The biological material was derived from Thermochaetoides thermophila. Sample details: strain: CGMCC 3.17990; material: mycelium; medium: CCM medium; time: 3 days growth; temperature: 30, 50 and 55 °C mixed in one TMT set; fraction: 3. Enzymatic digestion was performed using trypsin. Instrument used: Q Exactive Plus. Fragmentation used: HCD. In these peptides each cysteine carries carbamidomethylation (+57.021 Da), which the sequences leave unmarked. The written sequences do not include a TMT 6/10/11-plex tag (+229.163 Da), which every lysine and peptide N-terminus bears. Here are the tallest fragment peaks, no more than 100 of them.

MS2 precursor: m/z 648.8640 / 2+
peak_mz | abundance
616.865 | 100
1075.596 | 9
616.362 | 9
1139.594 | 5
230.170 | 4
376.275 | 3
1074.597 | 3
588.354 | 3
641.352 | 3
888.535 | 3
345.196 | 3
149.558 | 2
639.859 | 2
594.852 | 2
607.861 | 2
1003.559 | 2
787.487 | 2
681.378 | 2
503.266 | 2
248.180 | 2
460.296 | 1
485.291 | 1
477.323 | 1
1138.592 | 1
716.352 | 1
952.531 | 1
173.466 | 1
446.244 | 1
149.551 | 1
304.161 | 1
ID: DTGIGM(ox)TK
Confidence: fairly confident, 90%
Modified residues: oxidation on M6; Monoisotopic mass: 1295.7161 Da; Precursor mass error: -2.0 ppm; Bonds covered: 6 of 7; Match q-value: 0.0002; Organism: Chaetomium thermophilum; Order not shown by the fragments: G5-M6
Fragment assignments: 616.865 -> precursor-CH4SO 2+, 230.170 -> tag ion, 376.275 -> y1, 888.535 -> y7-CH4SO, 345.196 -> b1, 639.859 -> precursor-H2O 2+, 787.487 -> y6-CH4SO, 681.378 -> y4, 503.266 -> b3, 460.296 -> y2-NH3, 477.323 -> y2, 952.531 -> y7, 446.244 -> b2